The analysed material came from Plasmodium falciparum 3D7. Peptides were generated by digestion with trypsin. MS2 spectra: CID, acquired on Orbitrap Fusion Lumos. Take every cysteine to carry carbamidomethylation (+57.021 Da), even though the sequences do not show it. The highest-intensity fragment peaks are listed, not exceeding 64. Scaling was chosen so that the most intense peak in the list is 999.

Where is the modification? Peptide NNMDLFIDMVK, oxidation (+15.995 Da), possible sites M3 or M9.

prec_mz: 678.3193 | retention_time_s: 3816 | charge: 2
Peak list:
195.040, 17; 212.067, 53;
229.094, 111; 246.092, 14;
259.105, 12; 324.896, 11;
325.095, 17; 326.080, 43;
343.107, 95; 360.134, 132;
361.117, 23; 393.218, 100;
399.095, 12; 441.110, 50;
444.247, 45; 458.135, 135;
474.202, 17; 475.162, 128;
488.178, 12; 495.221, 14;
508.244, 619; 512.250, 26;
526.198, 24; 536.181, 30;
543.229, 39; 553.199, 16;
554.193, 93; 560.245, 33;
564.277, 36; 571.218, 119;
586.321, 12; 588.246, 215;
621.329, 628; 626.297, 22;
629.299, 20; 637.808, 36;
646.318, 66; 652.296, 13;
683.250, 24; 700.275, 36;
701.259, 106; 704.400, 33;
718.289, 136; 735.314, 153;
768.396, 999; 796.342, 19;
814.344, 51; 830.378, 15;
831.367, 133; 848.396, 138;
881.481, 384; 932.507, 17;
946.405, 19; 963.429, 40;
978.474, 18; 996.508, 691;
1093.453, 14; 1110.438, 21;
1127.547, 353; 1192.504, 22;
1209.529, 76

Result: site M9, NNMDLFIDM(ox)VK. For y5 at 621.329, y6 at 768.396 and y8 at 996.508, M9 gives a match and placement on M3 gives none.

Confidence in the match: almost certain, 99%
Peak assignments:
- 393.218: y3
- 508.244: y4
- 621.329: y5
- 768.396: y6
- 881.481: y7
- 996.508: y8
- 1127.547: y9
- 564.277: y9^2
- 229.094: b2
- 360.134: b3
- 475.162: b4
- 588.246: b5
- 735.314: b6
- 848.396: b7
- 963.429: b8
- 1209.529: b10
- 444.247: y4-64
- 704.400: y6-64
- 932.507: y8-64
- 212.067: b2-17
- 343.107: b3-17
- 458.135: b4-17
- 571.218: b5-17
- 718.289: b6-17
- 831.367: b7-17
- 946.405: b8-17
- 1192.504: b10-17
- 646.318: parent-64^2
- 246.092: int(NM)
- 361.117: int(NMD)
- 474.202: int(NMDL)